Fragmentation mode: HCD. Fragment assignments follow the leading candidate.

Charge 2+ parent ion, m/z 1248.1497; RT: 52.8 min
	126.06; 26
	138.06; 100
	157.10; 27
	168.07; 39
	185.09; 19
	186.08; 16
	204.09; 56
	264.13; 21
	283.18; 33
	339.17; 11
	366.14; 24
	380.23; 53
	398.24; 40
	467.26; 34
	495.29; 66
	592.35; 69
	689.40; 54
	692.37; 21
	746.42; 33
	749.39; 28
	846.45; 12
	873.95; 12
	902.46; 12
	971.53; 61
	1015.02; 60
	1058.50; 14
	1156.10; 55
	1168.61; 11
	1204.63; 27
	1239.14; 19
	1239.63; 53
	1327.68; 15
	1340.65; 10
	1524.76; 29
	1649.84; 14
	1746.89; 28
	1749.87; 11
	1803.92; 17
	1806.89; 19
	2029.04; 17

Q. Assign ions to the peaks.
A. 157.10 is a2+; 185.09 is b2+; 264.13 is b3-H2O+; 283.18 is y3-H2O+; 339.17 is b4+; 380.23 is y4-H2O+; 398.24 is y4+; 467.26 is b5+; 495.29 is y5+; 592.35 is y6+; 689.40 is y7+; 692.37 is b7+; 746.42 is y8+; 749.39 is b8+; 846.45 is b9+; 873.95 is y18++; 902.46 is y19++; 971.53 is y10+; 1015.02 is y21++; 1156.10 is y24++; 1168.61 is b12+; 1204.63 is y25++; 1239.14 is parent-H2O++; 1239.63 is parent-NH3++; 1327.68 is y14+; 1524.76 is b16+; 1649.84 is y17+; 1746.89 is y18+; 1749.87 is b18+; 1803.92 is y19+; 1806.89 is b19+; 2029.04 is y21+

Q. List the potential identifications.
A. SPPGKPQGPPPQGGNQPQGPPPPPGK - 99%